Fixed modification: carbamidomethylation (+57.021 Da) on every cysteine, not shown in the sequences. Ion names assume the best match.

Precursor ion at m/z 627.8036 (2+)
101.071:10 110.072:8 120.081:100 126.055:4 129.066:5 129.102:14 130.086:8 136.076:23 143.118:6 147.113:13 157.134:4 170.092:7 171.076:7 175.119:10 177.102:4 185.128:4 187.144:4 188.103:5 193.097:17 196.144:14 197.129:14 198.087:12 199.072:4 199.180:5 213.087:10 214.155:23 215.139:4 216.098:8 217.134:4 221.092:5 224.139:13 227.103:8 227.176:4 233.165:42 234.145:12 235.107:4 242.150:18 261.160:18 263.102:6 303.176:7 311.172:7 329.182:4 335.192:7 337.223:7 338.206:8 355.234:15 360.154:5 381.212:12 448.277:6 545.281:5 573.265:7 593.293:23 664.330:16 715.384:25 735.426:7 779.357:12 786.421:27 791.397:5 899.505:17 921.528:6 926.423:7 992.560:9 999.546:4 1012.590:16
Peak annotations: 101.071: a1, 120.081: Imm-F, 129.102: y1-H2O, 130.086: y1-NH3, 147.113: y1, 188.103: a2, 198.087: b2-H2O, 199.072: b2-NH3, 216.098: b2, 234.145: y2, 311.172: b3-H2O, 329.182: b3, 360.154: PDF internal, 381.212: y3, 573.265: b5-H2O, 593.293: y5, 664.330: y6, 779.357: y7, 926.423: y8
Candidates:
1. QSLFDAPDFSK - very strong, 99%
Chemical formula: C57H83N13O19; Theoretical neutral mass: 1253.5928 Da; Matched intensity: 37%; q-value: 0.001; Protein: Pigment epithelium-derived factor (SERPINF1, Q95121); Residues: 333-343; Taxon: Bos taurus; Observed mass: 1253.593 Da; Cleavage: one end was not made by the enzyme; Order not fixed by the main ion series: Q1-S2, P7-D8

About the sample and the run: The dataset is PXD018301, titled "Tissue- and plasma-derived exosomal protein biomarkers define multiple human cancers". The study's record names Homo sapiens and Mus musculus. Sample details: strain: Pan02 (pancreatic cancer cell line); material: exosomes from cell culture supernatant; extract: sequential ultracentrifugation, tryptic digest. Enzymatic digestion was performed using trypsin. Which fragmentation method? HCD.